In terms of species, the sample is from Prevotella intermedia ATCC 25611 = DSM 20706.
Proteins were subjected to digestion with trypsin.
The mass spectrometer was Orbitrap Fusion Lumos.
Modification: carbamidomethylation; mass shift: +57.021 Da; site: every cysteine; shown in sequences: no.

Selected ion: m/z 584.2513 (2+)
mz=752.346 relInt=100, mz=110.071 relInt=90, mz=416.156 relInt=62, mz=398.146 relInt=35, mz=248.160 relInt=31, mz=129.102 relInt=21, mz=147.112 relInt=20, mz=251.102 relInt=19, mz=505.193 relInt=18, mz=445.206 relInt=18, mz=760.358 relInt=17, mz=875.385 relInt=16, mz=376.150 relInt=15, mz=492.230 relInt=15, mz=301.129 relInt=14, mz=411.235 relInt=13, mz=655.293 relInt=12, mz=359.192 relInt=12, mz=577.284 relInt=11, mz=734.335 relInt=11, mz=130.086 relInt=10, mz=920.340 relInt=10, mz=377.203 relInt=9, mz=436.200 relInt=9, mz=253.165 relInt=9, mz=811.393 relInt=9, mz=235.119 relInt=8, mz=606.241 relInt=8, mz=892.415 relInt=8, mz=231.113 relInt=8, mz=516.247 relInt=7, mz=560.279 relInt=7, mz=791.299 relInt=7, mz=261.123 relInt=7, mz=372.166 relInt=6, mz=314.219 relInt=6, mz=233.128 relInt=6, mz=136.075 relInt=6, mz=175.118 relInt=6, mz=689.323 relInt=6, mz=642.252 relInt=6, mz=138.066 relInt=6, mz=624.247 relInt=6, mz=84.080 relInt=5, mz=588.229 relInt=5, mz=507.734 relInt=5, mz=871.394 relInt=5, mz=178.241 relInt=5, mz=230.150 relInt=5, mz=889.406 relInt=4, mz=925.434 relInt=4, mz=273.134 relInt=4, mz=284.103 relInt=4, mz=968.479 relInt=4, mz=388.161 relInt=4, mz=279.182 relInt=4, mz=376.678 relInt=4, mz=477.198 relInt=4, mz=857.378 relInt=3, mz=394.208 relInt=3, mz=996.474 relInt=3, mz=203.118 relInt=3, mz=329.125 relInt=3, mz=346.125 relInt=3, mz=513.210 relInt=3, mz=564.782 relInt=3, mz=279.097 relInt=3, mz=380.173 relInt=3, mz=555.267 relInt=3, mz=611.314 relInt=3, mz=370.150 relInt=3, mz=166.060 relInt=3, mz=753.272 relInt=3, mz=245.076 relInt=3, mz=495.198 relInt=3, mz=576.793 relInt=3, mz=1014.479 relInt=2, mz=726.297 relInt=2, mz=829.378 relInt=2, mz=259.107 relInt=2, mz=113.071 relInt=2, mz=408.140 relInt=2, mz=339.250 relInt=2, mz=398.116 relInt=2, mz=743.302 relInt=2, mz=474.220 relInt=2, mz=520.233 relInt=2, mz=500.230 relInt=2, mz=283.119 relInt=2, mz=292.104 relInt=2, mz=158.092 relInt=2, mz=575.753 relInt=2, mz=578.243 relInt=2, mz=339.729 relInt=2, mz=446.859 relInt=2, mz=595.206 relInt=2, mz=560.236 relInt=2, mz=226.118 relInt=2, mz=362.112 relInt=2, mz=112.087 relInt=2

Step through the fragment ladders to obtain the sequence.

The precursor's neutral mass is 1166.488 Da, given m/z 584.2513 and charge 2+.

In the y series, reading runs from the C-terminus and begins at water plus a proton (19.018):
y1 147.112: +128.094 = K
y2 248.160: +101.048 = T
y3 377.203: +129.043 = E
y4 492.230: +115.027 = D
y5 655.293: +163.063 = Y
y6 752.346: +97.053 = P
y7 889.406: +137.060 = H
Last y ion to whole peptide (MH+): 278.09 = a gap that may be D + Y, or F + M, or M + M(+15.99) (this step gives no order)

b series, N-terminal residue first, counted from a proton (1.007):
b2 279.097: +278.090 = a gap that may be D + Y, or F + M, or M + M(+15.99) (this step gives no order)
b3 416.156: +137.059 = H
b4 513.210: +97.054 = P
b6 791.299: +278.089 = a gap that may be D + Y, or F + M, or M + M(+15.99) (this step gives no order)
b7 920.340: +129.041 = E
How far from the last b ion to MH+ minus water? 229.14 = a gap that may be K + T (this step gives no order)

These steps get as far as {278.090}HPYDETK, leaving the gaps open.

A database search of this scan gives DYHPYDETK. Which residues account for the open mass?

- DY: calculated 278.090, observed 278.090
Its calculated mass is 1166.488 Da, and the precursor gives 1166.488.

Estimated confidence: confident, 99%
Annotated peaks:
752.35: y6
110.07: imm H
416.16: b3
398.15: b3-H2O
248.16: y2
129.10: y1-H2O
147.11: y1
251.10: a2
505.19: int. PYDE
445.21: y7++
376.15: int. PYD
492.23: y4
301.13: int. YH
655.29: y5
359.19: y3-H2O
734.34: y6-H2O
130.09: y1-NH3
920.34: b7
377.20: y3
436.20: y7-H2O++
235.12: int. HP
606.24: int. PYDET
791.30: b6
261.12: int. PY
233.13: int. PY-CO
136.08: imm Y
84.08: imm K-NH3
871.39: y7-H2O
230.15: y2-H2O
889.41: y7
273.13: int. YH-CO
388.16: a3
376.68: y6++
346.13: int. DET
513.21: b4
279.10: b2
245.08: int. DE
495.20: b4-H2O
408.14: int. YDE
474.22: y4-H2O